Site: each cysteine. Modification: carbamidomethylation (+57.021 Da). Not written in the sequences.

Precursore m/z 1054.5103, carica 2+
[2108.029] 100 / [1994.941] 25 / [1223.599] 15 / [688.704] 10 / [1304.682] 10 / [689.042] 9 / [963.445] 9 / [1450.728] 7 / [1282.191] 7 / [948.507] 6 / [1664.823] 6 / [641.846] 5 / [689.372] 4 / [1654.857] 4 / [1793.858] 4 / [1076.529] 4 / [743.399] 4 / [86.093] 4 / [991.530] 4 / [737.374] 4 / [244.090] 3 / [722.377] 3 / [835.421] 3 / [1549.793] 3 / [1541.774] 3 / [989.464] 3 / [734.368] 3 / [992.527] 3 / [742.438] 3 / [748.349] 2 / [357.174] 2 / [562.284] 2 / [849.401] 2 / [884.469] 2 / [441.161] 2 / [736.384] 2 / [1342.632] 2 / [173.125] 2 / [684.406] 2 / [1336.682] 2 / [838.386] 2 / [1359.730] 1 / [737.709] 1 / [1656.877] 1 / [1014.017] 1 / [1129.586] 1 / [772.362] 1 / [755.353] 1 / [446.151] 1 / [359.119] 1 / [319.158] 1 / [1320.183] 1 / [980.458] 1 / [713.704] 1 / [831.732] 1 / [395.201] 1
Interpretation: ISNEDVNIFINTADKDGDK
Reliability: 0.99
Mods: none
Molecular formula: C89H142N24O35
Calculated mass: 2107.0069 Da
Mass error: -0.4 ppm
Explained intensity: 60%
Bond coverage: 12 of 18
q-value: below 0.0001
Protein's organism: Cuniculiplasma divulgatum
Measured neutral mass: 2107.006 Da
Order not fixed by the main ion series: S2-N3, A13-D14, K15-K19
Annotated peaks:
  562.28 y5
  748.35 y7
  849.40 y8
  963.45 y9
  1076.53 y10
  1223.60 y11
  1336.68 y12
  1450.73 y13
  1549.79 y14
  1664.82 y15
  1793.86 y16
  1994.94 y18
  989.46 y18-NH3 2+
  2108.03 precursor
  359.12 internal NED
  446.15 internal SNED

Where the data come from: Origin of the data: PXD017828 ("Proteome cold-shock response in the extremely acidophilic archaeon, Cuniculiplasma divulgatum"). The sample originates from Cuniculiplasma divulgatum. Experimental condition: strain: S5 (JCM 30642T); material: cells; medium: modified DSMZ medium 88. The enzyme used for digestion was trypsin.